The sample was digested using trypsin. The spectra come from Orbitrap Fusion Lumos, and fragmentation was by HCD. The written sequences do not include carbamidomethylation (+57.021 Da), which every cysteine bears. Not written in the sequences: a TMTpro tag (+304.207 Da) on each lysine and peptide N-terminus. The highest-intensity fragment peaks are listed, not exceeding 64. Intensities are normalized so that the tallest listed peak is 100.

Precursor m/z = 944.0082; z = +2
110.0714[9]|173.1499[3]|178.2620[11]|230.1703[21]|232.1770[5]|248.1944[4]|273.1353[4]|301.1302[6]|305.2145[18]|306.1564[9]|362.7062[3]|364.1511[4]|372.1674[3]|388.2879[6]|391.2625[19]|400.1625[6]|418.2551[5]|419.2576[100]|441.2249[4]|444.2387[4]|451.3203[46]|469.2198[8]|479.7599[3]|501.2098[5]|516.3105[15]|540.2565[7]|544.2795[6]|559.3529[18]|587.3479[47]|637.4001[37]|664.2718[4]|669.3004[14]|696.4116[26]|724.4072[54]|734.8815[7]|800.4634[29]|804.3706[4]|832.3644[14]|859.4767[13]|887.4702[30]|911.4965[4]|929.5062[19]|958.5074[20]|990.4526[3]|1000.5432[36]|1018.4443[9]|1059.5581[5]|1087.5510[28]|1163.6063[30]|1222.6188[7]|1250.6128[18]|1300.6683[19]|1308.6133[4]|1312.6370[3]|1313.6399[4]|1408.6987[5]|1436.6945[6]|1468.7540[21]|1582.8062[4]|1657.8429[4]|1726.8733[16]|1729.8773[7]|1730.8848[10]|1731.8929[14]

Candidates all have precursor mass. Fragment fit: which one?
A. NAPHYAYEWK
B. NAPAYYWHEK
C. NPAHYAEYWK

Selected: C, NPAHYAEYWK. b and y ions matched to peaks: 17 for A, 7 for B and 21 for C.

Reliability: confident, 99%
Marked peaks:
b1	419.2576
b4	724.4072
b3	587.3479
y1	451.3203
y2	637.4001
y5	1000.5432
b5	887.4702
y6	1163.6063
y3	800.4634
b7	1087.5510
a4	696.4116
y9	1468.7540
b6	958.5074
a1	391.2625
y4	929.5062
y7	1300.6683
intact tag	305.2145
b8	1250.6128
a3	559.3529
b2	516.3105
int(PAHYAE)	669.3004
a5	859.4767
Imm-H	110.0714
int(PAH)	306.1564
int(PAHY)	469.2198
a8	1222.6188
int(PAHYA)	540.2565
y9 2+	734.8815
int(HY)	301.1302
b7 2+	544.2795
b9	1436.6945
a7	1059.5581
int(HYAE)	501.2098
a9	1408.6987
b5 2+	444.2387
y4-H2O	911.4965
int(YAE)	364.1511
int(HY-CO)	273.1353
b6 2+	479.7599
int(AHY)	372.1674